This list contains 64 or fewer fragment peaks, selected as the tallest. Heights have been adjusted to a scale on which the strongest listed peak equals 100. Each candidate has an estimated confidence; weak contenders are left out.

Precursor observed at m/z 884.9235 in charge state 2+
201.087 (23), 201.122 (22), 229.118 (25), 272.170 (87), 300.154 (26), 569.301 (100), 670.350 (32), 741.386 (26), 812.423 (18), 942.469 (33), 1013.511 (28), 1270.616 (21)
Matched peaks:
mz,ion
272.170,y2 +PR
569.301,y5 +PAE
670.350,y6 +T
741.386,y7 +A
812.423,y8 +A
229.118,b2 +DI
300.154,b3 +A
201.122,a2
201.087,internal AE
Leading candidate: DIAEAEQAEAATPAEPR
How sure: high
PTMs: none
Formula: C73H117N21O30
Theoretical neutral mass: 1767.8275 Da
Matched intensity: 81%
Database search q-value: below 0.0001
Residues the ladder does not order: D1-I2, E4-E9, P13-E15, P16-R17

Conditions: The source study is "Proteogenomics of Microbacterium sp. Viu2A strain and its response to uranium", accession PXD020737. The sample was sourced from Microbacterium sp. Sample conditions: strain: Viu2A. Digested with trypsin. Acquisition was done on Q Exactive HF.